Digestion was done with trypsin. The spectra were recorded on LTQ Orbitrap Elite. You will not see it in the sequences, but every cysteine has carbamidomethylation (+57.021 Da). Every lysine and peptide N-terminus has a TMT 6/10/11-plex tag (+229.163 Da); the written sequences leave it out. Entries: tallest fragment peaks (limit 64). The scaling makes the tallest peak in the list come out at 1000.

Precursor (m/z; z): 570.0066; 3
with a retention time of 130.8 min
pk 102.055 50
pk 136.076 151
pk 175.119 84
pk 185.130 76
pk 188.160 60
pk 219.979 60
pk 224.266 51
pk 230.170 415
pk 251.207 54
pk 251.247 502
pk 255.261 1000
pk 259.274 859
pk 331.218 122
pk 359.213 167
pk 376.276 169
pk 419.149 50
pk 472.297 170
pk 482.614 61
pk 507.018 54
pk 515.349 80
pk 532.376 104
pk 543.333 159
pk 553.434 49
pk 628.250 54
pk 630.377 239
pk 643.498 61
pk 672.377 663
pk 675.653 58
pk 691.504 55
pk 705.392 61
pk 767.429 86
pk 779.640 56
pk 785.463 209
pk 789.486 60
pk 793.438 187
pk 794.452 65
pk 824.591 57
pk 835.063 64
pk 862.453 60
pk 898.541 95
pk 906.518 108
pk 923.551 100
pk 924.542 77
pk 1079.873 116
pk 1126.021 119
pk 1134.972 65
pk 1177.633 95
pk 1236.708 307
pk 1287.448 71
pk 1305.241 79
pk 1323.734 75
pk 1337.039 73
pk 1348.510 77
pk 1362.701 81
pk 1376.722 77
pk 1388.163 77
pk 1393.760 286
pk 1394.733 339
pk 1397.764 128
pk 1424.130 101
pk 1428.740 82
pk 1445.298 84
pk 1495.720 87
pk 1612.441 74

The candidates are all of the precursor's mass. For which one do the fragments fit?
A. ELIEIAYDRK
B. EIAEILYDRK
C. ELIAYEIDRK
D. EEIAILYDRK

B
The counts of b and y ions that match are 6 for A, 10 for B, 5 for C and 7 for D.

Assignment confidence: 0.99
Peak identities:
imm. E 102.055
imm. Y 136.076
cleaved tag 230.170
a1 331.218
b1 359.213
y1 376.276
b2 472.297
y2 532.376
b3 543.333
y3-17 630.377
b4 672.377
b5 785.463
y4-17 793.438
b6 898.541
y5-17 906.518
y5 923.551
y8 1236.708